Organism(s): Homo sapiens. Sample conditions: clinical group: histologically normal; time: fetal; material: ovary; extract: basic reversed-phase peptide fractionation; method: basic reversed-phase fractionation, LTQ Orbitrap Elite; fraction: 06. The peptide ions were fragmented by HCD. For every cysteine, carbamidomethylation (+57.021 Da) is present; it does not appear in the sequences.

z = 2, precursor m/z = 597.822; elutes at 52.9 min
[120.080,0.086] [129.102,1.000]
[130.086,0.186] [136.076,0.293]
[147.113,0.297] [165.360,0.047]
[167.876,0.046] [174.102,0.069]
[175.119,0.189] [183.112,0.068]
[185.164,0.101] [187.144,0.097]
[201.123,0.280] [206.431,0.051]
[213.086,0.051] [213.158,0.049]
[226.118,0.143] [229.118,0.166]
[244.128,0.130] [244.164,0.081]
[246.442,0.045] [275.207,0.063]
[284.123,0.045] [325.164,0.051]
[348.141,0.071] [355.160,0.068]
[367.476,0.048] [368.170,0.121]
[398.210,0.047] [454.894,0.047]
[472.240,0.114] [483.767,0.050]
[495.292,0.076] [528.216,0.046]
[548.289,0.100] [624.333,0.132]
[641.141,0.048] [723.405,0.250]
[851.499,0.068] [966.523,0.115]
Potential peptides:
1. VEDKVEGYKK | high
Formula: C53H87N13O18; Monoisotopic mass: 1193.6292 Da; Intensity explained: 66%; Protein match: Large ribosomal subunit protein uL4 (RPL4, P36578); Position in protein: 154-163; Protein's organism: Homo sapiens
Peak annotations:
y1-H2O 129.102
y1-NH3 130.086
immonium Y 136.076
y1 147.113
a2 201.123
b2 229.118
internal DK 244.128
y2 275.207
b4 472.240
y8²⁺ 483.767
y4 495.292
y9²⁺ 548.289
y5 624.333
y6 723.405
y7 851.499
y8 966.523